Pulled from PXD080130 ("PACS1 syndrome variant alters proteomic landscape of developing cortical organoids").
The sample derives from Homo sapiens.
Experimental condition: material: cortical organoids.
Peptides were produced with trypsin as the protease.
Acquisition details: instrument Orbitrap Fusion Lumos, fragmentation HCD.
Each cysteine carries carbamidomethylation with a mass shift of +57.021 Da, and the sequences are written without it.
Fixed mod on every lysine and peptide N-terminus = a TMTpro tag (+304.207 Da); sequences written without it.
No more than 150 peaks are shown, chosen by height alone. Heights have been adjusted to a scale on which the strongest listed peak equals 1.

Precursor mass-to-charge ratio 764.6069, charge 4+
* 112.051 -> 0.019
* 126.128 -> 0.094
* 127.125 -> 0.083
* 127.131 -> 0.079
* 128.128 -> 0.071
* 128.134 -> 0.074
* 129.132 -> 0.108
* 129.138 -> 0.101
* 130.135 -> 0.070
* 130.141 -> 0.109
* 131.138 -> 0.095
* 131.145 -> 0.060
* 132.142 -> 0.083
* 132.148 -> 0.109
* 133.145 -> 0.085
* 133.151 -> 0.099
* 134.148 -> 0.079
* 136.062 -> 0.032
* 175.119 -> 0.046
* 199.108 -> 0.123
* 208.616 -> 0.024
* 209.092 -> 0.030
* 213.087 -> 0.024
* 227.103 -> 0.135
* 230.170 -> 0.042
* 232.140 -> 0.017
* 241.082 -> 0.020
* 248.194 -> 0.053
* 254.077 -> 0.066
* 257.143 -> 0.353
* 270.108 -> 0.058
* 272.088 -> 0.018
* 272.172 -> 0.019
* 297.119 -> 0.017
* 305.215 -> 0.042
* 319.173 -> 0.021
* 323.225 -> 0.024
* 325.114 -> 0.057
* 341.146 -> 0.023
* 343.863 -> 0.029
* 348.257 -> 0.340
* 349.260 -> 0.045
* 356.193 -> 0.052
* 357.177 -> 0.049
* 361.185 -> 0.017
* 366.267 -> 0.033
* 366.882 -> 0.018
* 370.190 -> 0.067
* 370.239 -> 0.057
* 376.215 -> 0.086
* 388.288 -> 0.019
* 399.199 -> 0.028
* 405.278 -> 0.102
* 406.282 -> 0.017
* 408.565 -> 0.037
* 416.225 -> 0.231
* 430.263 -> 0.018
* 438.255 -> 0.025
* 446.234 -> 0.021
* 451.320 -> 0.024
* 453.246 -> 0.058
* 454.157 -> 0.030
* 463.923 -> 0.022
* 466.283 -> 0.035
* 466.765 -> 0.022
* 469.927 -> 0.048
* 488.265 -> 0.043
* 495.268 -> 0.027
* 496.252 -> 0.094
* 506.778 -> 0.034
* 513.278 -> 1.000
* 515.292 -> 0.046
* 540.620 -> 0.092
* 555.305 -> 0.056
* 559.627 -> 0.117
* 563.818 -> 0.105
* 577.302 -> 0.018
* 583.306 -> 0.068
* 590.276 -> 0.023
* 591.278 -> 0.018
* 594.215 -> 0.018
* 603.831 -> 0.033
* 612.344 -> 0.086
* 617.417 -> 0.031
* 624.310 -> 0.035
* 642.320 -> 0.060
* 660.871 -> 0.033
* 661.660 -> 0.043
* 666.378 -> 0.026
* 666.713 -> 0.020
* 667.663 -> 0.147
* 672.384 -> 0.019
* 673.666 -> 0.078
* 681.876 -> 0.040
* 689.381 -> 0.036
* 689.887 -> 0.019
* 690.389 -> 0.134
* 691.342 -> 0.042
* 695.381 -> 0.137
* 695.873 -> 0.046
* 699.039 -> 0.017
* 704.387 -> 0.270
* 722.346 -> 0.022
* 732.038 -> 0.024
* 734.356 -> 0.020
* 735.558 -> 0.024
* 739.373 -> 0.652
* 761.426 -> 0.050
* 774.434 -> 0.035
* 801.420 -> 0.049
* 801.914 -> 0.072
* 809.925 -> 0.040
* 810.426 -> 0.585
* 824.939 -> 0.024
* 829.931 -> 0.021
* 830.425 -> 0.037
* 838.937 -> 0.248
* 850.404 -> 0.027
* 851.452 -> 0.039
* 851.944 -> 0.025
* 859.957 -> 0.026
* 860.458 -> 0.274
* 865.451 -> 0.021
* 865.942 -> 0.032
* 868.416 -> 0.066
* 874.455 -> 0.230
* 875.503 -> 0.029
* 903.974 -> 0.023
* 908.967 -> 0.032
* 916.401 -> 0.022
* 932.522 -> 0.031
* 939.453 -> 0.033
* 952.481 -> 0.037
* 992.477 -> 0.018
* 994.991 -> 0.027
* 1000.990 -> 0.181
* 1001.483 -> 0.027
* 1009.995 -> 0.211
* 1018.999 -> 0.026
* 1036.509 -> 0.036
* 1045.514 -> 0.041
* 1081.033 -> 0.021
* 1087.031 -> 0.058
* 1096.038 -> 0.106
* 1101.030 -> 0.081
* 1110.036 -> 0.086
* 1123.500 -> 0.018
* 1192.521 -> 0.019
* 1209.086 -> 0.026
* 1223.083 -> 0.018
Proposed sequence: RREEGPPPPSPDGAS[+79.9663]SDAEPEPPSGR
How sure: 75%
Could also be: RREEGPPPPSPDGASS[+79.9663]DAEPEPPSGR, probability 25%
The doubt is over which residue is modified.
Source protein: Structural maintenance of chromosomes protein 4 (SMC4, Q9NTJ3) | Protein positions: 13-38 | Species: Homo sapiens
Peak identities (top candidate):
- reporter ion, 126.128
- reporter ion, 127.125
- reporter ion, 127.131
- reporter ion, 128.128
- reporter ion, 128.134
- reporter ion, 129.132
- reporter ion, 129.138
- reporter ion, 130.135
- reporter ion, 130.141
- reporter ion, 131.138
- reporter ion, 131.145
- reporter ion, 132.142
- reporter ion, 132.148
- reporter ion, 133.145
- reporter ion, 133.151
- reporter ion, 134.148
- y1, 175.119
- int EP-CO, 199.108
- y4^2, 208.616
- int EP-H2O, 209.092
- int PD, 213.087
- int EP, 227.103
- y2, 232.140
- y5^2, 257.143
- int PDG, 270.108
- cleaved tag, 305.215
- y3, 319.173
- int PDGA, 341.146
- b6^3, 343.863
- y7-H2O^2, 361.185
- y7^2, 370.190
- b7^3, 376.215
- y4-NH3, 399.199
- b8^3, 408.565
- y4, 416.225
- b4^2, 438.255
- b5^2, 466.765
- b10^3, 469.927
- y5-H2O, 495.268
- y5-NH3, 496.252
- b6-NH3^2, 506.778
- y5, 513.278
- b6^2, 515.292
- b12^3, 540.620
- b7-NH3^2, 555.305
- b13^3, 559.627
- b7^2, 563.818
- b14^3, 583.306
- int PPPSPD, 591.278
- b8-NH3^2, 603.831
- b8^2, 612.344
- b2, 617.417
- y6-H2O, 624.310
- y6, 642.320
- b9^2, 660.871
- b10-H2O^2, 695.381
- b10-NH3^2, 695.873
- b10^2, 704.387
- y7-NH3, 722.346
- y7, 739.373
- b12-H2O^2, 801.420
- b12-NH3^2, 801.914
- b12^2, 810.426
- b13-H2O^2, 829.931
- b13-NH3^2, 830.425
- b13^2, 838.937
- y8-H2O, 850.404
- b14-H2O^2, 865.451
- b14-NH3^2, 865.942
- y8, 868.416
- b14^2, 874.455
- b4, 875.503
- b15-H3PO4^2, 908.967
- y19-H3PO4^2, 916.401
- b5, 932.522
- y9, 939.453
- b16-H3PO4^2, 952.481
- b17-H3PO4^2, 1009.995
- b18-H3PO4^2, 1045.514
- b19-H3PO4^2, 1110.036
- y11-H2O, 1123.500
- b21-H3PO4^2, 1223.083